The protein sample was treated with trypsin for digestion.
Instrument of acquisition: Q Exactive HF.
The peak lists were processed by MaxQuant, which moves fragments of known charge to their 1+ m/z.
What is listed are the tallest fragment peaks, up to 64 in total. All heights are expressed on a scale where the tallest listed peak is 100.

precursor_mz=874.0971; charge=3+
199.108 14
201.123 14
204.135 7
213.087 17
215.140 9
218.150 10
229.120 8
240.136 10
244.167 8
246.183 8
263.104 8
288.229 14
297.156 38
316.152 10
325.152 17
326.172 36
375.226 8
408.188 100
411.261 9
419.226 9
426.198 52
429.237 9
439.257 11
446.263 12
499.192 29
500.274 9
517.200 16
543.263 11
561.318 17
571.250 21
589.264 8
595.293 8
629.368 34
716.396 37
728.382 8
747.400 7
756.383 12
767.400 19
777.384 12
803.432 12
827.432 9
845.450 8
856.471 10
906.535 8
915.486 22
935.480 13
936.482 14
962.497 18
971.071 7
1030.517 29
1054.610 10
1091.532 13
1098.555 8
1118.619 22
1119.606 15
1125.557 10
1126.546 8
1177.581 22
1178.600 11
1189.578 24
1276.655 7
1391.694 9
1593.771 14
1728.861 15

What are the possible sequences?
[Gln->pyro-Glu]-QGGVTYPDLITTDVFDAQSPLNTGK [near certain, 99%]

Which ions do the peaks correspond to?
201.12 = internal VT; 204.14 = y(2); 213.09 = internal PD; 215.14 = internal IT; 229.12 = internal DL; 263.10 = internal FD; 297.16 = a(4); 316.15 = internal TDV; 325.15 = b(4); 326.17 = internal PDL; 408.19 = b(5)-H2O; 419.23 = y(4); 426.20 = b(5); 439.26 = internal PDLI; 571.25 = b(6)-H2O; 589.26 = b(6); 629.37 = y(6); 716.40 = y(7); 827.43 = y(8)-NH3; 915.49 = y(9); 1030.52 = y(10); 1177.58 = y(11); 1189.58 = y(22)-NH3(2+); 1276.66 = y(12); 1391.69 = y(13); 1593.77 = y(15)

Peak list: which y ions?
y2, y4, y6, y7, y9, y10, y11, y12, y13 and y15.

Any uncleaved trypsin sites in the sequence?
None present.